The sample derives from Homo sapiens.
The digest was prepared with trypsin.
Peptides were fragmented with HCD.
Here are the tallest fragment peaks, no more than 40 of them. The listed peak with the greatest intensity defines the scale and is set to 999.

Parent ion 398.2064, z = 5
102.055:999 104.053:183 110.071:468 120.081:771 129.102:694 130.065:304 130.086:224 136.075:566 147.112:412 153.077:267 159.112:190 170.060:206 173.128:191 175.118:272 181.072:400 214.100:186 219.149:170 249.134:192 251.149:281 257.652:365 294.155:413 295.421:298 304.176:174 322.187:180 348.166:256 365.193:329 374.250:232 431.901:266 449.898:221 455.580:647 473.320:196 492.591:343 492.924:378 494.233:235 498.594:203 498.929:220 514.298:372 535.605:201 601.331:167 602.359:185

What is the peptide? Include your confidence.
(carb)-HIAEEADRKYEEVARK
ID confidence: 99%
Competing matches: none

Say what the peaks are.
102.055 [Imm-E], 110.071 [Imm-H], 129.102 [y1-H2O+], 130.086 [y1-NH3+], 136.075 [Imm-Y], 147.112 [y1+], 153.077 [a1+], 181.072 [b1+], 294.155 [b2+], 365.193 [b3+], 374.250 [y3+], 431.901 [y10+++], 455.580 [y11+++], 473.320 [y4+], 494.233 [b4+], 498.594 [y12+++], 498.929 [y12+++ 13C], 602.359 [y5+]

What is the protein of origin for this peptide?
Tropomyosin alpha-3 chain (TPM3, P06753), residues 154 to 169 (other genes whose proteins hold it: 1).

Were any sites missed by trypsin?
It contains 3, located after R8, K9 and R15.